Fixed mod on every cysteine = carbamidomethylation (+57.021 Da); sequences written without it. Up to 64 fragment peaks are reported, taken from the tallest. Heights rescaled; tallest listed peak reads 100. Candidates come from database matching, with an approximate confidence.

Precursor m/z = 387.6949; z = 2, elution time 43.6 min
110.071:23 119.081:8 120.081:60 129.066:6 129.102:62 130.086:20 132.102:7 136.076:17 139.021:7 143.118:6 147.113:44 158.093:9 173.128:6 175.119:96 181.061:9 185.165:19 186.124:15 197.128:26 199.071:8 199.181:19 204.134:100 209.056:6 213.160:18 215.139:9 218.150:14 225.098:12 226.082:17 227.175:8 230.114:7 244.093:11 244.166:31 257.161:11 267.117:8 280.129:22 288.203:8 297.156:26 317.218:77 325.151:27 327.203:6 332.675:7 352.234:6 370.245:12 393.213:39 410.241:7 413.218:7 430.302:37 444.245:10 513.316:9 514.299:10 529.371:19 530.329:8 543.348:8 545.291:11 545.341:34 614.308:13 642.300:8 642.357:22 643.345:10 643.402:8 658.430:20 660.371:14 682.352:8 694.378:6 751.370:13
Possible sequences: {"QDVPMGK": 0.85}
Modified residues: none
Chemical formula: C32H55N9O11S
Calculated mass: 773.3742 Da
Precursor error: +1.4 ppm
Bond coverage: 3 of 6
Order taken from the database: Q1-D2, V3-M5
Fragment ions:
110.071 23 unknown
119.081 8 unknown
120.081 60 unknown
129.066 6 unknown
129.102 62 y1-H2O
130.086 20 y1-NH3
132.102 7 unknown
136.076 17 unknown
139.021 7 unknown
143.118 6 unknown
147.113 44 y1
158.093 9 unknown
173.128 6 unknown
175.119 96 unknown
181.061 9 unknown
185.165 19 unknown
186.124 15 y2-H2O
197.128 26 unknown
199.071 8 unknown
199.181 19 unknown
204.134 100 y2
209.056 6 unknown
213.160 18 unknown
215.139 9 unknown
218.150 14 unknown
225.098 12 unknown
226.082 17 b2-H2O
227.175 8 unknown
230.114 7 unknown
244.093 11 b2
244.166 31 unknown
257.161 11 unknown
267.117 8 unknown
280.129 22 unknown
288.203 8 unknown
297.156 26 unknown
317.218 77 unknown
325.151 27 b3-H2O
327.203 6 unknown
332.675 7 unknown
352.234 6 unknown
370.245 12 unknown
393.213 39 unknown
410.241 7 unknown
413.218 7 unknown
430.302 37 unknown
444.245 10 unknown
513.316 9 unknown
514.299 10 unknown
529.371 19 unknown
530.329 8 unknown
543.348 8 unknown
545.291 11 unknown
545.341 34 unknown
614.308 13 unknown
642.300 8 unknown
642.357 22 unknown
643.345 10 unknown
643.402 8 unknown
658.430 20 unknown
660.371 14 unknown
682.352 8 unknown
694.378 6 unknown
751.370 13 unknown

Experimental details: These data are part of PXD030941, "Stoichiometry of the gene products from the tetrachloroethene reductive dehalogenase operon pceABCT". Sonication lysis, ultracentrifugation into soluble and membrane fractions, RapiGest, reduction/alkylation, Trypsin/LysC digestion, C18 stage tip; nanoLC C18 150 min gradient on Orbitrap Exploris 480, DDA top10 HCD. Cleaved with trypsin. Instrument used: Orbitrap Exploris 480.